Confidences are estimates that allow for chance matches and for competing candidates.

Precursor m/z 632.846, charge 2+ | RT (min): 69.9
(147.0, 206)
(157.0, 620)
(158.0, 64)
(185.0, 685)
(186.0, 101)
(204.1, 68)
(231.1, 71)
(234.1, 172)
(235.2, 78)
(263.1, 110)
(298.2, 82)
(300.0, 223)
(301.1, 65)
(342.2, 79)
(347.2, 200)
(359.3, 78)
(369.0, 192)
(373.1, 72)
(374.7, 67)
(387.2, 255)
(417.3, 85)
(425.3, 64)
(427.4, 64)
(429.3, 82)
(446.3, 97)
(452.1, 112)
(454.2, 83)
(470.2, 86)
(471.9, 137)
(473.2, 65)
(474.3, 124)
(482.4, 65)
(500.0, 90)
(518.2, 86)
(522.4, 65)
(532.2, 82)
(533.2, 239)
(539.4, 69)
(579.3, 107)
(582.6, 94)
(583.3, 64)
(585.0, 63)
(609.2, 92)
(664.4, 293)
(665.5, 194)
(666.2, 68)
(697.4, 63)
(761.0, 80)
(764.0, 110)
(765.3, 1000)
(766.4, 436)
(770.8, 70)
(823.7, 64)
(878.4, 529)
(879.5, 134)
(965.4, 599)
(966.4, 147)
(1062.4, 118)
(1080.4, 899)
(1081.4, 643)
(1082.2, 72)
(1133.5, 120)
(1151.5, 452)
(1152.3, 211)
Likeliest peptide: IADSLTMSVLSK 99%
Mods: none
Elemental formula: C54H97N13O19S
Calculated mass: 1263.6744 Da
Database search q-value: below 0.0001
Protein match: V-type ATPase 116kDa subunit family protein (HMPREF0389_01297, D6GT59)
Residues: 41-52
Organism: Filifactor alocis
Observed mass: 1263.677 Da
Order taken from the database: none
Assigned peaks: 147.0 -> y1; 234.1 -> y2; 347.2 -> y3; 446.3 -> y4; 533.2 -> y5; 664.4 -> y6; 765.3 -> y7; 878.4 -> y8; 965.4 -> y9; 1080.4 -> y10; 1151.5 -> y11; 185.0 -> b2; 300.0 -> b3; 387.2 -> b4; 474.3 -> y9-H2O(2+); 1062.4 -> y10-H2O; 1133.5 -> y11-H2O; 583.3 -> b6-H2O; 157.0 -> a2; 766.4 -> y7 M+1; 879.5 -> y8 M+1; 966.4 -> y9 M+1; 1081.4 -> y10 M+1; 1152.3 -> y11 M+1

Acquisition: Material from Filifactor alocis was analysed. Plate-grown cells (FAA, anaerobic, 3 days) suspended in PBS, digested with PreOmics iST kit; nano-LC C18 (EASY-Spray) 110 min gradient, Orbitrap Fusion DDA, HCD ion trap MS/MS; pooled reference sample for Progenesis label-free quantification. Digestion enzyme: trypsin. Instrument: Orbitrap Fusion; fragmentation: HCD. Fragments were measured at unit resolution, so match them within 0.5 m/z.